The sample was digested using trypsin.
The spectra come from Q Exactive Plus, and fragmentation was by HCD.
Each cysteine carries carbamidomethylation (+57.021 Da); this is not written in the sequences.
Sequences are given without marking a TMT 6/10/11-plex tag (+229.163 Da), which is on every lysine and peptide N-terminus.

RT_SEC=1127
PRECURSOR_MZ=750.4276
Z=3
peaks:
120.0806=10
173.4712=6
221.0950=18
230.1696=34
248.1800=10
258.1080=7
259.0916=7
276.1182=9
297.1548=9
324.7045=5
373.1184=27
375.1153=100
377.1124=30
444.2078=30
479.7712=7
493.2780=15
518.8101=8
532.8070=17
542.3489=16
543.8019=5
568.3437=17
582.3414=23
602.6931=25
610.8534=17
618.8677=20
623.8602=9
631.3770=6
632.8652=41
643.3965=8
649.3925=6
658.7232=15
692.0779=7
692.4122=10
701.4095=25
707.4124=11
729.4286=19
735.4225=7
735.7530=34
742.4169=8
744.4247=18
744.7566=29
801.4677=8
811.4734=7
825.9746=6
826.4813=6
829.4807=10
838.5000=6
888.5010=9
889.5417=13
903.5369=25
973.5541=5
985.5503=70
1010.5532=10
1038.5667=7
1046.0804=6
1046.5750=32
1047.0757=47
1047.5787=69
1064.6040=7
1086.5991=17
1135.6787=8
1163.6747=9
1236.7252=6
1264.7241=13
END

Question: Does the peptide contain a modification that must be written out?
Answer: No.

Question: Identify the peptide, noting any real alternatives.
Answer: YVRPTFAVTPSKPAQE (99%)

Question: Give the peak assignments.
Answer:
120.0806 imm F
230.1696 tag ion
258.1080 y_2-H2O
259.0916 y_2-NH3
276.1182 y_2
297.1548 PAQ internal
324.7045 b_3^2
444.2078 y_4
493.2780 y_7^2
532.8070 b_7^2
542.3489 PSK internal
543.8019 y_8^2
582.3414 b_8^2
623.8602 b_9-H2O^2
631.3770 b_3-NH3
632.8652 b_9^2
643.3965 TPSK internal
744.4247 precursor-H2O^3
744.7566 precursor-NH3^3
801.4677 y_5
829.4807 b_5-NH3
838.5000 PSKPAQ internal
888.5010 y_6
903.5369 b_12^2
985.5503 y_7
1047.5787 b_7-NH3
1064.6040 b_7
1086.5991 y_8
1135.6787 a_8
1163.6747 b_8
1236.7252 a_9
1264.7241 b_9

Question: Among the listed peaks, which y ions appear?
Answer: y2, y4, y5, y6, y7 and y8.

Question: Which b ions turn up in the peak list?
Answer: b3, b7, b8, b9 and b12.